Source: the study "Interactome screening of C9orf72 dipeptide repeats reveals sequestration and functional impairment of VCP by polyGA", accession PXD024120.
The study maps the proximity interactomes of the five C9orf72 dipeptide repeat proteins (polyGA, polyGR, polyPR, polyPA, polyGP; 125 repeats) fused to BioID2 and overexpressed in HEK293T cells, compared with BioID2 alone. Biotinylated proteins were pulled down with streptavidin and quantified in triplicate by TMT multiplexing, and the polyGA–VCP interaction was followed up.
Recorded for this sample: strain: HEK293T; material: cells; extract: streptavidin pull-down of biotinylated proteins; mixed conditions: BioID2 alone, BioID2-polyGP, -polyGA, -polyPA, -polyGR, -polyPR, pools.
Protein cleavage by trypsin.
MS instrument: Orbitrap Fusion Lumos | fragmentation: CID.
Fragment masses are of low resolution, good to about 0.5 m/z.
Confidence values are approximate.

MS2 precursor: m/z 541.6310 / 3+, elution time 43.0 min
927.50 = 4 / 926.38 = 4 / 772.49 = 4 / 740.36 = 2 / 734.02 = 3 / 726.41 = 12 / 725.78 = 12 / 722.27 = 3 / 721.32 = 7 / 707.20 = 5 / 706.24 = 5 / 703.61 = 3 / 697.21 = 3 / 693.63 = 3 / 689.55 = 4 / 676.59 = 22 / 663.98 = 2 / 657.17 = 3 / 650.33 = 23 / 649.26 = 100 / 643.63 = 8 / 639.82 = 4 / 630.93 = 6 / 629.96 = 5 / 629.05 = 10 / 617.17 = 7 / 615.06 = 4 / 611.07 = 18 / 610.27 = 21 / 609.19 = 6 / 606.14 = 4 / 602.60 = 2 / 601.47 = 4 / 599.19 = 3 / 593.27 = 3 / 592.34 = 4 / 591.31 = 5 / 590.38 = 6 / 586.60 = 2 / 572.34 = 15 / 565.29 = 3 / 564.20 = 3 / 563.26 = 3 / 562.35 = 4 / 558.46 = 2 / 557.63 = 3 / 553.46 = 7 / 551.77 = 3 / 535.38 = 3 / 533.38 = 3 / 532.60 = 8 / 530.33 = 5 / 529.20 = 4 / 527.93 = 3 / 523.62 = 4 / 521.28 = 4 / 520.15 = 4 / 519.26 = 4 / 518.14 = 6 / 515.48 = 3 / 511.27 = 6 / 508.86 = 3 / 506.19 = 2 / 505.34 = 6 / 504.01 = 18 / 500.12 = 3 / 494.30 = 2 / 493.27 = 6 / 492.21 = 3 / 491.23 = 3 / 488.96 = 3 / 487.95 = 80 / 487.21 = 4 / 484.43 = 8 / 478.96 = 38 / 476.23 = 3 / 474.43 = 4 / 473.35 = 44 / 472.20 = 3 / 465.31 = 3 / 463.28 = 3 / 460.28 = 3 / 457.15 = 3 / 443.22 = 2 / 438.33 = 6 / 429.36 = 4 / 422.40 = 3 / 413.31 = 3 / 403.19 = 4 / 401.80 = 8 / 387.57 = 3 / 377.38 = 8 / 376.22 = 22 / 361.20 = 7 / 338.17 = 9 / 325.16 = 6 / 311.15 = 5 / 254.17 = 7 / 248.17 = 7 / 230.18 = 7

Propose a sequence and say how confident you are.
  ATVMDVK[TMT6plex]PVDYR | confident

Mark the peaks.
y5 (649.26); b7^2 (487.95); b7-H2O^2 (478.96); y5+i (650.33); y9^2 (676.59); y6^2 (504.01); y10^2 (725.78); y2 (338.17); b4 (403.19)